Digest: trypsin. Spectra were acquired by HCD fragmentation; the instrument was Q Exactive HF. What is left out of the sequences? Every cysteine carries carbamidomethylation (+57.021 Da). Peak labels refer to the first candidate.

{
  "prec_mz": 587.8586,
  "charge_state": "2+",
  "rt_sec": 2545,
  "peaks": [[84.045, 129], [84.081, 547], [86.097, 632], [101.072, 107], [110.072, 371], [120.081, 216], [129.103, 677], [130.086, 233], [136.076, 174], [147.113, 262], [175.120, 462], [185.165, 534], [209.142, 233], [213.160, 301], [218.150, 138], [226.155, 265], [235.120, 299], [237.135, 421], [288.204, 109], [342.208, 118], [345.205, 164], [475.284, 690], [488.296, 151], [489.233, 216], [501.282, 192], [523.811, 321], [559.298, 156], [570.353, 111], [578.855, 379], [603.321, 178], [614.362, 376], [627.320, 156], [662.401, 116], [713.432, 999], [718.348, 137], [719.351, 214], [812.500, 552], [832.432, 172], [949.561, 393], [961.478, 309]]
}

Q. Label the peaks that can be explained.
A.
175.120 → y1
501.282 → y5
614.362 → y6
713.432 → y7
812.500 → y8
949.561 → y9
475.284 → y9 2+
523.811 → y10 2+
226.155 → b2
345.205 → b3-H2O
578.855 → precursor-H2O 2+
185.165 → int VI-CO
209.142 → int HV-CO
213.160 → int VI
235.120 → int PH
237.135 → int HV
84.081 → K-NH3 immonium
86.097 → L/I immonium
110.072 → H immonium

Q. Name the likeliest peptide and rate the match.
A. KPHVVIATPGR 99%